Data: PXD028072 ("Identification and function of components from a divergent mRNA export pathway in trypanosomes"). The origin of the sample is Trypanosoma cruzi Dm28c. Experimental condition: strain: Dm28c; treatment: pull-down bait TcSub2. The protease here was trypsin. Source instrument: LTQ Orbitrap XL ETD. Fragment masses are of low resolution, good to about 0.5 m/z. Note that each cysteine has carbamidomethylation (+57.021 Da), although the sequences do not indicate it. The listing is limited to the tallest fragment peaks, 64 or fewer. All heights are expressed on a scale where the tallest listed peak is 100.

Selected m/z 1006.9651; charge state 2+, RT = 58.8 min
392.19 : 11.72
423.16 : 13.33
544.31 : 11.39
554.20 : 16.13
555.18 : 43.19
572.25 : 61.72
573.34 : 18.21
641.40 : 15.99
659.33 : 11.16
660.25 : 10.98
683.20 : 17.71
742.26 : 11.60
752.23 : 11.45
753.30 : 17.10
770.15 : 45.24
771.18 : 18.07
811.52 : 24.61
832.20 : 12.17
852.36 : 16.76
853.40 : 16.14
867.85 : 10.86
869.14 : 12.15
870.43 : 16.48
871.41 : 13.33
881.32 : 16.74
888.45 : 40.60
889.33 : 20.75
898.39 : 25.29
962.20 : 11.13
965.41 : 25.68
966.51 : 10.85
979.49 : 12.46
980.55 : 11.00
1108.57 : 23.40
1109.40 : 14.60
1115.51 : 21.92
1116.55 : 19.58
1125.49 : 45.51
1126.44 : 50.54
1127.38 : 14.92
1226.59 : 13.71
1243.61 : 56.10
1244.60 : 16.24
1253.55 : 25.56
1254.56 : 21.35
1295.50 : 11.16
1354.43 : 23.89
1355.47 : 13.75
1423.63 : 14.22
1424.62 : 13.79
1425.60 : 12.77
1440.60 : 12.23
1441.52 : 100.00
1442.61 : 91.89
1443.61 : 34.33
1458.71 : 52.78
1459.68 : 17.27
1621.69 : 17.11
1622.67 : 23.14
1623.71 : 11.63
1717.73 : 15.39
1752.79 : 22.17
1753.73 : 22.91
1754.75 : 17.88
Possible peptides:
  ELTDISTQLNQSQYMNQ (99%)
Mods: none; Intensity explained: 65%; Bonds covered: 10 of 16; Protein's organism: Trypanosoma cruzi; Observed mass: 2011.916 Da; Order not shown by the fragments: E1-I5, L9-N10, N16-Q17
Fragment matches:
392.19	y3
544.31	a5
554.20	b5-H2O
555.18	y4
572.25	b5
573.34	b5 iso1
659.33	b6
683.20	y5
742.26	b7-H2O
752.23	y6-H2O
753.30	y6-NH3
770.15	y6
771.18	y6 iso1
870.43	b8-H2O
881.32	y7-NH3
888.45	b8
889.33	b8 iso1
898.39	y7
1115.51	b10
1116.55	b10 iso1
1125.49	y9
1226.59	b11-NH3
1243.61	b11
1244.60	b11 iso1
1253.55	y10
1254.56	y10 iso1
1423.63	y12-H2O
1440.60	b13-H2O
1441.52	y12
1442.61	y12 iso1
1458.71	b13
1459.68	b13 iso1
1621.69	b14
1752.79	b15